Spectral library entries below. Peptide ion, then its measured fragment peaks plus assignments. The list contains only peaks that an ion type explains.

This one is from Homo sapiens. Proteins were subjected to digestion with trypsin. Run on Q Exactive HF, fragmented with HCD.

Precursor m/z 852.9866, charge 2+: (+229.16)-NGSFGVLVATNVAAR
(120.081 60.9%)(imm(F)) (143.082 8.4%)(internal-AA) (158.093 11.7%)(y1-17) (175.119 43.8%)(y1) (230.170 100.0%)(cleaved tag) (316.218 11.7%)(a1) (344.213 21.4%)(b1) (401.234 14.8%)(b2)
(460.271 12.0%)(a3) (488.267 23.3%)(b3) (607.342 12.1%)(a4) (635.335 9.7%)(b4) (692.356 38.5%)(b5) (702.389 8.0%)(y7) (763.430 20.7%)(a6) (791.425 57.9%)(b6)
(801.457 9.4%)(y8) (904.509 43.1%)(b7) (914.542 12.1%)(y9) (1003.578 13.2%)(b8) (1070.631 11.5%)(y11)
Probability: 0.99

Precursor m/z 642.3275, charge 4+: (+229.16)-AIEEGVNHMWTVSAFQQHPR
(110.072 100.0%)(imm(H)) (120.081 70.1%)(imm(F)) (159.092 9.6%)(imm(W)) (175.119 25.8%)(y1) (224.114 5.9%)(internal-NH-28) (230.170 14.5%)(cleaved tag) (252.109 6.1%)(internal-NH) (255.145 13.6%)(y2-17)
(272.172 51.2%)(y2) (276.134 6.4%)(internal-FQ) (301.207 14.0%)(b1) (409.231 17.9%)(y3) (414.291 12.6%)(b2) (520.263 7.6%)(y4-17) (531.774 8.1%)(b8-17^2) (537.290 25.0%)(y4)
(540.288 53.4%)(b8^2) (543.334 18.6%)(b3) (605.808 21.8%)(b9^2) (648.321 11.7%)(y5-17) (665.348 24.4%)(y5) (672.377 15.1%)(b4) (698.849 7.7%)(b10^2) (729.398 32.7%)(b5)
(740.366 21.9%)(b11-18^2) (749.371 10.0%)(b11^2) (800.471 7.0%)(a6) (812.416 17.4%)(y6) (828.466 24.8%)(b6) (833.416 7.0%)(b13-18^2) (883.454 10.7%)(y7) (914.516 5.9%)(a7)
(942.510 70.0%)(b7) (970.486 17.0%)(y8) (1079.569 8.0%)(b8)
Probability: 0.99

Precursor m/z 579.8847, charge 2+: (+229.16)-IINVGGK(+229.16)
(228.134 3.3%)(internal-IN) (230.170 100.0%)(cleaved tag) (315.259 28.8%)(a1) (343.254 40.0%)(b1) (376.276 10.0%)(y1) (428.343 3.2%)(a2) (433.297 8.4%)(y2) (456.338 17.6%)(b2)
(490.319 29.1%)(y3) (542.387 3.3%)(a3) (570.382 25.8%)(b3) (589.388 13.3%)(y4) (641.455 6.0%)(a4) (669.450 6.6%)(b4) (686.403 4.5%)(y5-17) (703.430 20.5%)(y5)
(726.472 3.9%)(b5) (816.514 24.0%)(y6)
Probability: 0.99

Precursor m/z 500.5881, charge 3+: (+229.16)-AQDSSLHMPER
(110.072 100.0%)(imm(H)) (175.119 25.2%)(y1) (230.170 76.1%)(cleaved tag) (273.212 9.2%)(a1) (301.207 12.5%)(b1) (384.188 10.0%)(y3-17) (401.214 23.0%)(y3) (532.255 16.1%)(y4)
(544.293 23.4%)(b3) (631.325 12.2%)(b4) (669.314 12.5%)(y5) (690.362 9.7%)(a5) (700.346 11.0%)(b5-18) (718.357 21.3%)(b5)
Probability: 0.99

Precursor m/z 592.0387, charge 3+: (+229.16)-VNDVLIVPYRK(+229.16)
(230.170 100.0%)(cleaved tag) (301.244 9.7%)(a1) (329.146 14.0%)(internal-NDV) (376.276 48.9%)(y1) (388.239 21.1%)(y4-17^2) (558.309 54.4%)(b3) (608.903 9.9%)(y8^2) (657.377 37.8%)(b4)
(770.461 47.6%)(b5) (775.467 36.4%)(y4-17) (792.493 17.8%)(y4) (883.545 13.8%)(b6) (891.562 10.2%)(y5) (1004.646 9.1%)(y6) (1117.730 8.9%)(y7)
Probability: 0.99